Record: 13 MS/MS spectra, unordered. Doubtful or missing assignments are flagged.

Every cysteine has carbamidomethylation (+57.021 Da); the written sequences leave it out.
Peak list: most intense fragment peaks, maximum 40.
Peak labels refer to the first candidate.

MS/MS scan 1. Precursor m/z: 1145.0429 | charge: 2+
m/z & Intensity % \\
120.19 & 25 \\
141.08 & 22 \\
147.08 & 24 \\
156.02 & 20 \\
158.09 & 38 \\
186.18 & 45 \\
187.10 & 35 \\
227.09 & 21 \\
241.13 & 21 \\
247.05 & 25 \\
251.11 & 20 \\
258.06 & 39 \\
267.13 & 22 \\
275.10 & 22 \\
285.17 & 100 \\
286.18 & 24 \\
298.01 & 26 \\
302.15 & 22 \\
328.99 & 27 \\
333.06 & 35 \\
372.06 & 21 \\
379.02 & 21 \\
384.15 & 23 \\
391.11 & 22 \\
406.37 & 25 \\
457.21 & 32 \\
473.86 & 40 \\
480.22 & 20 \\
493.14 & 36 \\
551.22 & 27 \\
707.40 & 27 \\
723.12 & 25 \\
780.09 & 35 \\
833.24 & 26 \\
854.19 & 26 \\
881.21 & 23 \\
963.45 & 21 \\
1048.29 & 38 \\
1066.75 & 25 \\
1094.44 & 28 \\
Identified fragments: 120.19 is imm. F | 147.08 is y1 | 158.09 is a2 | 186.18 is b2 | 267.13 is b3-H2O | 275.10 is y2 | 285.17 is b3 | 406.37 is y3 | 493.14 is y4 | 723.12 is y6 | 963.45 is b9-H2O or y8-NH3
Sequence: NAVFSPSMFGSALQEVMSMQK
Reliability: good, 90%
Share of listed intensity explained: 33%
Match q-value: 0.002
Measured neutral mass: 2288.071 Da

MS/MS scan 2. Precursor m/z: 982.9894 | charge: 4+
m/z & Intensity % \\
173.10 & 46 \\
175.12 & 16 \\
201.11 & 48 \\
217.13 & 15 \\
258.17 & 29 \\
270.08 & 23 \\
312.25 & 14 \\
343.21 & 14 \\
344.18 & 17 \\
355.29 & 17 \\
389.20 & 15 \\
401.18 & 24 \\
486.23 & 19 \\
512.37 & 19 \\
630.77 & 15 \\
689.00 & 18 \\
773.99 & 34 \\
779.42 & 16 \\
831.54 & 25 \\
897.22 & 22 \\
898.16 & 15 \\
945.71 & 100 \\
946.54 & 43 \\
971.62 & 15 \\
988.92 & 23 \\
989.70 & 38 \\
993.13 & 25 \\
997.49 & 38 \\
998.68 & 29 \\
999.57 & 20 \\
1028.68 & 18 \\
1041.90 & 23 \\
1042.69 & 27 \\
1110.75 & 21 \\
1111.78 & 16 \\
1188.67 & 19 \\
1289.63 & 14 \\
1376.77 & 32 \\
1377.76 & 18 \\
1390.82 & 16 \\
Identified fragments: 173.10 is a2 | 175.12 is y1 | 201.11 is b2 | 258.17 is b3 | 389.20 is y3 | 512.37 is b10++ | 689.00 is y12++ | 773.99 is y14++ | 779.42 is b8 | 831.54 is y15++ | 897.22 is y16++ | 945.71 is y17++ | 971.62 is y8 | 988.92 is y18++ | 1028.68 is y9 | 1110.75 is b11 | 1111.78 is b11 isotope | 1188.67 is y10 | 1289.63 is y11 | 1376.77 is y12 | 1377.76 is y12 isotope | 1390.82 is b14-NH3
Sequence: SLGLALSHPFSPSLTDTDLSPMDGISTCGPKEEVTLR
Reliability: good, 90%
Share of listed intensity explained: 58%
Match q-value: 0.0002
Measured neutral mass: 3927.928 Da

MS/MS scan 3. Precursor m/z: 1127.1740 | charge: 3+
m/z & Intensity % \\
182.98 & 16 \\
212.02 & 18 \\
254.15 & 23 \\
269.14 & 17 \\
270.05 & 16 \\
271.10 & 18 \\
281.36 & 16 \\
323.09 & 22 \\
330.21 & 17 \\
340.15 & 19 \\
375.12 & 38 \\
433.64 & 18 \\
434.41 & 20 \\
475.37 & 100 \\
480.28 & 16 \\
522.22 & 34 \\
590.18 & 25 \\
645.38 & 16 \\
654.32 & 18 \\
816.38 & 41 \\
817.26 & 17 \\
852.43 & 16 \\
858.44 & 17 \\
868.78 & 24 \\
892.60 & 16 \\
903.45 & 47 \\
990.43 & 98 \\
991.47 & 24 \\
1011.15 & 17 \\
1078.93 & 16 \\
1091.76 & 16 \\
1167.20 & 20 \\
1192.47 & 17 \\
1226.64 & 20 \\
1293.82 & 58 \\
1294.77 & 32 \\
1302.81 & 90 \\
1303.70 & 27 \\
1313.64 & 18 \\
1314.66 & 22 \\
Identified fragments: 254.15 is b3-NH3 | 271.10 is b3 | 330.21 is a4 | 340.15 is b4-H2O | 475.37 is y5 | 590.18 is y6 | 645.38 is b7-H2O | 654.32 is y19+++ | 816.38 is y8 | 817.26 is y8 isotope | 868.78 is b20++ or y28+++ | 903.45 is y9 | 990.43 is y10 | 991.47 is y10 isotope | 1167.20 is y25++ | 1226.64 is y12 | 1293.82 is y28-H2O++ | 1302.81 is y28++ | 1313.64 is y13
Sequence: AAQSAFSIPSSGGGSGGPYGSQDSVHSSPEDGVGSR
Reliability: good, 90%
Share of listed intensity explained: 62%
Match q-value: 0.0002
Measured neutral mass: 3378.500 Da

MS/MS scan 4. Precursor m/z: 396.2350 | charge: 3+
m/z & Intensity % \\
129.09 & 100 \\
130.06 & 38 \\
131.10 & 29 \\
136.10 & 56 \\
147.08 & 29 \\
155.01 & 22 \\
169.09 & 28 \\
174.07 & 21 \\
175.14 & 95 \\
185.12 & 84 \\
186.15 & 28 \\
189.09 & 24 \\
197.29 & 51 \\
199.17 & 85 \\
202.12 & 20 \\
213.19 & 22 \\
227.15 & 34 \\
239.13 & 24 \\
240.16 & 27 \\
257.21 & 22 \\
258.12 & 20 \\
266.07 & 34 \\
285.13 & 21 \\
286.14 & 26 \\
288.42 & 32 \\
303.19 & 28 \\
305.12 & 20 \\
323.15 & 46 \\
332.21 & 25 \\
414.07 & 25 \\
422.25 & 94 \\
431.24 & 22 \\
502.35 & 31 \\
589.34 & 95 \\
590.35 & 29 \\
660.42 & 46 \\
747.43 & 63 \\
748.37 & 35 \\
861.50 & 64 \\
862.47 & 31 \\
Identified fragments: 175.14 is y1 | 197.29 is y5+++ | 199.17 is a2 | 227.15 is b2 | 285.13 is y2-H2O | 286.14 is y5-H2O++ or y2-NH3 | 303.19 is y2 | 422.25 is b4-H2O or y8-H2O++ | 431.24 is y3 | 502.35 is y4 | 589.34 is y5 | 590.35 is y5 isotope | 660.42 is y6 | 747.43 is y7 | 748.37 is y7 isotope | 861.50 is y8 | 862.47 is y8 isotope
Sequence: ILVNSASAQKR
Reliability: firm, 99%
Share of listed intensity explained: 52%
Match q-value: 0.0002
Measured neutral mass: 1185.683 Da

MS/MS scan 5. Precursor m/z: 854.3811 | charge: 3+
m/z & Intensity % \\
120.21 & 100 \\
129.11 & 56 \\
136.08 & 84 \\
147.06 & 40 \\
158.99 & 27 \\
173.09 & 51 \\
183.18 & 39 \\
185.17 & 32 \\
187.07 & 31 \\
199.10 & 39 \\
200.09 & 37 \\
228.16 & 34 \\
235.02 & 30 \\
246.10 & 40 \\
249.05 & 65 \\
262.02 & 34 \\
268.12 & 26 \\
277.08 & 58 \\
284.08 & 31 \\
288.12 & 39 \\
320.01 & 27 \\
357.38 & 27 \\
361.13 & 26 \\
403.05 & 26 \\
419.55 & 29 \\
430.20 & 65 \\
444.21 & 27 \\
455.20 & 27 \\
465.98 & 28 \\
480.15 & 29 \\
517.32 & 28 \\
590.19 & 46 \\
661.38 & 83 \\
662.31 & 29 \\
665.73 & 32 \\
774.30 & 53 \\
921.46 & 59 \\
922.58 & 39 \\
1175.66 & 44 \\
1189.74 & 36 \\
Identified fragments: 120.21 is imm. F | 129.11 is y1-H2O | 147.06 is y1 | 187.07 is y3++ | 228.16 is b2 | 430.20 is y4 | 590.19 is y5 | 661.38 is y6 | 662.31 is y6 isotope | 774.30 is y7 | 921.46 is y8 | 922.58 is y8 isotope
Sequence: QVTCLQDFFGDDDVFIACGPEK
Reliability: good, 90%
Share of listed intensity explained: 38%
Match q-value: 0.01
Measured neutral mass: 2560.121 Da

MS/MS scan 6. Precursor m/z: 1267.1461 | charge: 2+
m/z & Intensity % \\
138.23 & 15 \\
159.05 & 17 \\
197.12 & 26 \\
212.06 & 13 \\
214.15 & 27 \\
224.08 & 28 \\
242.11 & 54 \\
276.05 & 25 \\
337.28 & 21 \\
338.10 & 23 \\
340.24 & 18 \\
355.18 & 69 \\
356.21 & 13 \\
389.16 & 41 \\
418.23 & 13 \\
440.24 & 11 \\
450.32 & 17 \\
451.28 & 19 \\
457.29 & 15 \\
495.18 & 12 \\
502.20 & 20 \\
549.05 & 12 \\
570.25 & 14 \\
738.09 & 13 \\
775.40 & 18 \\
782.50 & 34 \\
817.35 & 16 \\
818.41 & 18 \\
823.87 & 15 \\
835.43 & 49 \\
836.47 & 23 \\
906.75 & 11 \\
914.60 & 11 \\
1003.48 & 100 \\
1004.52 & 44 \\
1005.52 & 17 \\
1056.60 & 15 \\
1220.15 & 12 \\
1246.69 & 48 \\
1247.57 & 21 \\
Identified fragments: 214.15 is a2 | 224.08 is b2-H2O | 242.11 is b2 | 337.28 is b3-H2O | 338.10 is b3-NH3 | 355.18 is b3 | 356.21 is b3 isotope | 389.16 is y3-H2O | 440.24 is a4 | 450.32 is b4-H2O | 451.28 is b4-NH3 | 817.35 is y7-H2O | 818.41 is y7-NH3 | 835.43 is y7 | 836.47 is y7 isotope | 1003.48 is y9 | 1004.52 is y9 isotope | 1246.69 is y12 | 1247.57 is y12 isotope
Sequence: QLLLFPNSTASDSGVPAPPSFTMR
Reliability: good, 90%
Share of listed intensity explained: 65%
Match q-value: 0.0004
Measured neutral mass: 2532.278 Da

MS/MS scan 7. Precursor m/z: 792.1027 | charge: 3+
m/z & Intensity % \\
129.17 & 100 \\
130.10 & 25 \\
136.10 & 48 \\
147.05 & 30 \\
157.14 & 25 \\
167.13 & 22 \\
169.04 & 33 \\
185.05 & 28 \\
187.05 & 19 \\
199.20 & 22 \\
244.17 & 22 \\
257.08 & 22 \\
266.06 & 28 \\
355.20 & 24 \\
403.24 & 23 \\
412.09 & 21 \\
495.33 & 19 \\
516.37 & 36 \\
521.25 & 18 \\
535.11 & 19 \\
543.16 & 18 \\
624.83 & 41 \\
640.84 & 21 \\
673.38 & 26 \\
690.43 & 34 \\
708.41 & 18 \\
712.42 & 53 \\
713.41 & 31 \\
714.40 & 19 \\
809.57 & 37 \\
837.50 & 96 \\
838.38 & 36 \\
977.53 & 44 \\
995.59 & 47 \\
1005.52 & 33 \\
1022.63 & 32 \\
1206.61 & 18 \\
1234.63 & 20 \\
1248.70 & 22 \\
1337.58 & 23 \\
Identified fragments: 129.17 is y1-H2O | 147.05 is y1 | 199.20 is b2 | 355.20 is b3 | 403.24 is y4 | 516.37 is y5 | 624.83 is b12++ | 690.43 is b13++ or b7-H2O | 708.41 is b7 | 712.42 is y7 | 713.41 is y7 isotope | 837.50 is b8 | 838.38 is b8 isotope | 995.59 is y10 | 1005.52 is b10 | 1248.70 is b12
Sequence: VVRPQGAEPAKDMPSVPVLNAAK
Reliability: firm, 99%
Share of listed intensity explained: 52%
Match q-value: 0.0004
Measured neutral mass: 2373.286 Da

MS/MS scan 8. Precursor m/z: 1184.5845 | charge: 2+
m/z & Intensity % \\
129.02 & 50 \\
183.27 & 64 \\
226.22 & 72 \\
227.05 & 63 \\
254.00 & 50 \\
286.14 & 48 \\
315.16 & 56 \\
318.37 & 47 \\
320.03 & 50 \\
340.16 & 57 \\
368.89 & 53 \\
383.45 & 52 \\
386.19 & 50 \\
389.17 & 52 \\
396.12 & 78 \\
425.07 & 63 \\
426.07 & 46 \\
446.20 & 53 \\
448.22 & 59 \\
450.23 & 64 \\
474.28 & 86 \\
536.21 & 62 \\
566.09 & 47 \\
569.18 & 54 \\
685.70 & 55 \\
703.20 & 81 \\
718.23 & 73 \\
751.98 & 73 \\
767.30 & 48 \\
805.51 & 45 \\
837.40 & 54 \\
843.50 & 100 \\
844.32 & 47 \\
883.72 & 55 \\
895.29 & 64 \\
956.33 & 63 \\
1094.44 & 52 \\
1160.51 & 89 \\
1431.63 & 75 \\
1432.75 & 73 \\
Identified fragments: 129.02 is a2 | 315.16 is b4 | 448.22 is y4 | 837.40 is y8 | 1160.51 is y11 | 1431.63 is y14 | 1432.75 is y14 isotope
Sequence: GVSASSVTFTPSSPLLSSSQEGSR
Reliability: good, 90%
Share of listed intensity explained: 19%
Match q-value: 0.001
Measured neutral mass: 2367.154 Da

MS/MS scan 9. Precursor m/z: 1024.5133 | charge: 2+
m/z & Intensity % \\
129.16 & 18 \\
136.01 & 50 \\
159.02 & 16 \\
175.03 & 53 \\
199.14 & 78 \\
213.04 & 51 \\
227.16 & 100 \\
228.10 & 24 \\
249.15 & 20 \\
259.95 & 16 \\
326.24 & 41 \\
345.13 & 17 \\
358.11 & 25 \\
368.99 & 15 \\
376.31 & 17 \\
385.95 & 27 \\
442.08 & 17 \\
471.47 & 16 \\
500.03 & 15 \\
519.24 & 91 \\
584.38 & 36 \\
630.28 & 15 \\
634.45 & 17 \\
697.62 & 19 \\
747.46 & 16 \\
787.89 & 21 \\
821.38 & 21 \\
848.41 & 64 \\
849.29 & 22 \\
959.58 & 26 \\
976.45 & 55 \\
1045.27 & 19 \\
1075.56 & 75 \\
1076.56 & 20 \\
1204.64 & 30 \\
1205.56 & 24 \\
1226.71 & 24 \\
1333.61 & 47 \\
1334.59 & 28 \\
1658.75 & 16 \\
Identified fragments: 136.01 is imm. Y | 175.03 is y1 | 199.14 is a2 | 227.16 is b2 | 519.24 is y4 | 584.38 is b5-H2O | 634.45 is y5 | 747.46 is y6 | 848.41 is y7 | 849.29 is y7 isotope | 976.45 is y8 | 1075.56 is y9 | 1076.56 is y9 isotope | 1204.64 is y10 | 1205.56 is y10 isotope | 1333.61 is y11 | 1334.59 is y11 isotope | 1658.75 is y14
Sequence: ILYPDLEEVQTLDNTER
Reliability: firm, 99%
Share of listed intensity explained: 63%
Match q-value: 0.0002
Measured neutral mass: 2047.012 Da

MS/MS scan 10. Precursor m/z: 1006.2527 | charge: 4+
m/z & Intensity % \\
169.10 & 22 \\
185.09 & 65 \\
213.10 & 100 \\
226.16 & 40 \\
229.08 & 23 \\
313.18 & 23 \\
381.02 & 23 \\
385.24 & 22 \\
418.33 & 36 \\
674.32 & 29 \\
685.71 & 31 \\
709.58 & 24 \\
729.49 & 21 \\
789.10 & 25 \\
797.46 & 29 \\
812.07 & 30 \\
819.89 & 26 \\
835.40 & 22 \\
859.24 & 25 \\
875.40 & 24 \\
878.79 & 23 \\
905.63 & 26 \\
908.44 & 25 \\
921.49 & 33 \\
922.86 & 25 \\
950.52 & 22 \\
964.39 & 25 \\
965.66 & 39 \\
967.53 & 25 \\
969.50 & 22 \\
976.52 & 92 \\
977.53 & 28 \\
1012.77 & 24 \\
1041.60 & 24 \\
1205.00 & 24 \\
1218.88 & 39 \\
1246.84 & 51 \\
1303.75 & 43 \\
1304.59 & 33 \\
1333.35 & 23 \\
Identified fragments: 185.09 is a2 | 213.10 is b2 | 418.33 is y4 | 905.63 is y9 | 976.52 is y10 | 977.53 is y10 isotope | 1303.75 is y13 | 1304.59 is y13 isotope
Sequence: VLAPGASCSAEEEGTRPPEGKPVQVATPMVASSEAIAAEK
Reliability: tentative, 60%
Also possible: something else - tentative, 40%
Measured neutral mass: 4020.982 Da

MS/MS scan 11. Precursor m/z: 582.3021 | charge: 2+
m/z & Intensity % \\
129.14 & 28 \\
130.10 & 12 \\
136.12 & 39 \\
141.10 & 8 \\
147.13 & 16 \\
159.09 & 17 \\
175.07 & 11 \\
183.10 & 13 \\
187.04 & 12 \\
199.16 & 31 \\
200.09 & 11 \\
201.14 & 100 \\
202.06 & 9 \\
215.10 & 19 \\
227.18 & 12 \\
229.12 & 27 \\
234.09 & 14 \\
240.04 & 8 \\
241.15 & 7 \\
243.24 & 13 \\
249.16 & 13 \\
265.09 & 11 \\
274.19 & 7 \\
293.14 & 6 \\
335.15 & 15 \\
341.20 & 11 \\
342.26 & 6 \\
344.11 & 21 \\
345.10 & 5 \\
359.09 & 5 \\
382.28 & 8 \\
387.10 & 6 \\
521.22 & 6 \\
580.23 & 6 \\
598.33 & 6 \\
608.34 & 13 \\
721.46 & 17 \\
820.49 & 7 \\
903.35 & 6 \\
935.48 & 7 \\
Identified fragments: 129.14 is y1-H2O | 147.13 is y1 | 159.09 is imm. W | 201.14 is a2 | 229.12 is b2 | 234.09 is y2 | 335.15 is y3 | 344.11 is b3 | 521.22 is y4 | 608.34 is y5 | 721.46 is y6 | 820.49 is y7 | 935.48 is y8
Sequence: DLDVLSWTSK
Reliability: firm, 99%
Share of listed intensity explained: 49%
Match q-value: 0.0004
Measured neutral mass: 1162.590 Da

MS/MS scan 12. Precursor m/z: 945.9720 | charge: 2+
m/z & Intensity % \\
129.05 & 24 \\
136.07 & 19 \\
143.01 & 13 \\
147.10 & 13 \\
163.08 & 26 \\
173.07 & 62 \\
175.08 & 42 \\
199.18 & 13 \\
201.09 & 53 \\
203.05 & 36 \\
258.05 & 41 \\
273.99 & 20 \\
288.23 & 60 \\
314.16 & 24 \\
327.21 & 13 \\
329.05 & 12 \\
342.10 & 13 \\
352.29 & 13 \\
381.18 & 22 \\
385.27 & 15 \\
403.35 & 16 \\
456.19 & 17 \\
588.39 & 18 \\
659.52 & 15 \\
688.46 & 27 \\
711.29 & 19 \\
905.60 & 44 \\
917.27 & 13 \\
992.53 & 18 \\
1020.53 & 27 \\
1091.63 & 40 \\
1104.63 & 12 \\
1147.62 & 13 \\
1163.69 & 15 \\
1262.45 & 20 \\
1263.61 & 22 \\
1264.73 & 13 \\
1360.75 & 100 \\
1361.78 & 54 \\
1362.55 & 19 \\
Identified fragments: 175.08 is y1 or a2 | 203.05 is b2 | 273.99 is b3 | 385.27 is b4-H2O | 588.39 is y5 | 659.52 is y6 | 711.29 is b7-H2O | 905.60 is y8 | 1020.53 is y9 | 1091.63 is y10 | 1263.61 is y12 | 1264.73 is y12 isotope | 1360.75 is y13 | 1361.78 is y13 isotope
Sequence: AMAEQPTAADFVAATLQR
Reliability: firm, 99%
Share of listed intensity explained: 44%
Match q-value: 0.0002
Measured neutral mass: 1889.929 Da

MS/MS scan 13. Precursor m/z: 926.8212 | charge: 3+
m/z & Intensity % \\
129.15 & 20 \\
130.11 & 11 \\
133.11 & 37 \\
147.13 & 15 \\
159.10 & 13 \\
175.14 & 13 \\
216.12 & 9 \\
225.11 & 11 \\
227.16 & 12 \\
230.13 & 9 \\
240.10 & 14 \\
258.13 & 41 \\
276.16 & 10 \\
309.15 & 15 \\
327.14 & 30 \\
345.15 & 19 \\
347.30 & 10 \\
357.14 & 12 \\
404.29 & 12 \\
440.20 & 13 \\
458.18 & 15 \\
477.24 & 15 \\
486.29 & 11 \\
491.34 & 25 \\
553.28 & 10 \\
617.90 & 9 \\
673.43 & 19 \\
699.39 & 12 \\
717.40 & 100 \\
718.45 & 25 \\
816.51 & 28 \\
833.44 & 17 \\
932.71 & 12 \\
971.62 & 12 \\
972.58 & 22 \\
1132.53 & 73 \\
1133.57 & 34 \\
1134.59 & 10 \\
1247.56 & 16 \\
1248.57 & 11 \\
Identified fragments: 129.15 is y1-H2O | 147.13 is y1 | 175.14 is b2 | 258.13 is b3-H2O | 276.16 is b3 | 347.30 is y3 | 357.14 is b4-H2O | 404.29 is y4 | 491.34 is y5 | 673.43 is b13++ | 699.39 is y7-H2O | 717.40 is y7 | 718.45 is y7 isotope | 816.51 is y8 | 932.71 is b18++ | 972.58 is y10
Sequence: SSTVGPTHLLSHQINSFGVVPESGSLK
Reliability: good, 90%
Share of listed intensity explained: 47%
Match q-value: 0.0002
Measured neutral mass: 2777.442 Da

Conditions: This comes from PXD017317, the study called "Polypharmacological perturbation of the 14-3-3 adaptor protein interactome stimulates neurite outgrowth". The sample was taken from Rattus norvegicus. Cleavage enzyme: trypsin. Instrument for these spectra: Orbitrap Fusion. Low-resolution MS/MS; allow 0.5 m/z on fragment masses.